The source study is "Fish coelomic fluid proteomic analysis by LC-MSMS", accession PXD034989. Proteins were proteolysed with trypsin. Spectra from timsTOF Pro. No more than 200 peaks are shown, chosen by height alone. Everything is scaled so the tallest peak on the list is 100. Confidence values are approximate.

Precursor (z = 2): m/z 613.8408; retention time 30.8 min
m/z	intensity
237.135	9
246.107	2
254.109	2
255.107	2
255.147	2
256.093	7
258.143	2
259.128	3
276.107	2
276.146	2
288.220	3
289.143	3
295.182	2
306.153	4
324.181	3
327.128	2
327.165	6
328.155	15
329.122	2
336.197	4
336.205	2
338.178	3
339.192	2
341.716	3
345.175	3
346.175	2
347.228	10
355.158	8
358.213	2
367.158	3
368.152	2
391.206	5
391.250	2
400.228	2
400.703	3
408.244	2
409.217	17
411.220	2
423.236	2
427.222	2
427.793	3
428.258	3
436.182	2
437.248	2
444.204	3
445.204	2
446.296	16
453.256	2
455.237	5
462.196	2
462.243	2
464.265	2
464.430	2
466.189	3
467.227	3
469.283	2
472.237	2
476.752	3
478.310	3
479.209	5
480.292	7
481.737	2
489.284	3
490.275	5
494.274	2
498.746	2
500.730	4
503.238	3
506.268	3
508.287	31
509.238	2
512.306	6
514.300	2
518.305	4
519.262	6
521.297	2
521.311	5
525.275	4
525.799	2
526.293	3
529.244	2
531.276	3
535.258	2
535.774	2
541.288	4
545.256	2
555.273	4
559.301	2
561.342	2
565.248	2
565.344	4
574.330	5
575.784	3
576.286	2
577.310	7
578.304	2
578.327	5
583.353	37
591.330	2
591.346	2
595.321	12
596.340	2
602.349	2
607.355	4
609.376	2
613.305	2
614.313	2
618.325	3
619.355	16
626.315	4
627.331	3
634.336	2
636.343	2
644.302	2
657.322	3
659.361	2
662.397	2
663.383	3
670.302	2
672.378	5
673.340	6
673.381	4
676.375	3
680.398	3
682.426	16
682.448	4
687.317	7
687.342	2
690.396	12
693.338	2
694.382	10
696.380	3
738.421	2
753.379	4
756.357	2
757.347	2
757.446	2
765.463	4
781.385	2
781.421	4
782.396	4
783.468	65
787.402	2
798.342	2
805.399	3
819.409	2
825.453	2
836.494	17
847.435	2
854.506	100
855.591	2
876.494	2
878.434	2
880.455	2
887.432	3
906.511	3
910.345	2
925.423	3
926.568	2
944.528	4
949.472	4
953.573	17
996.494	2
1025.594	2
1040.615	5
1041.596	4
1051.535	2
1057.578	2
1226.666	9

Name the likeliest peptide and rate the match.
  ADSVATVHVSIK [99%]

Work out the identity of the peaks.
347.228 is y3 | 446.296 is y4 | 583.353 is y5 | 682.426 is y6 | 341.716 is y6++ | 783.468 is y7 | 854.506 is y8 | 953.573 is y9 | 1040.615 is y10 | 578.327 is y11++ | 444.204 is b5 | 545.256 is b6 | 781.385 is b8 | 880.455 is b9 | 565.344 is y5-H2O | 765.463 is y7-H2O | 836.494 is y8-H2O | 256.093 is b3-H2O | 355.158 is b4-H2O | 626.315 is b7-H2O | 949.472 is b10-H2O | 246.107 is a3 | 1226.666 is p | 237.135 is int. VH | 258.143 is int. SVA | 409.217 is int. ATVH | 423.236 is int. VHVS | 437.248 is int. TVHV

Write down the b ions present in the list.
b5, b6, b8 and b9.

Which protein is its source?
Alpha-2-macroglobulin-like protein 1 (A0A8C7UEI2, Oncorhynchus mykiss), residues 83 to 94; it is shared, with other genes numbering 3.

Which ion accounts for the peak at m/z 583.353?
The identity of the m/z 583.353 peak is y5: the last 5 residues (HVSIK), charge 1+.

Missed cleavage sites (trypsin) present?
None were missed.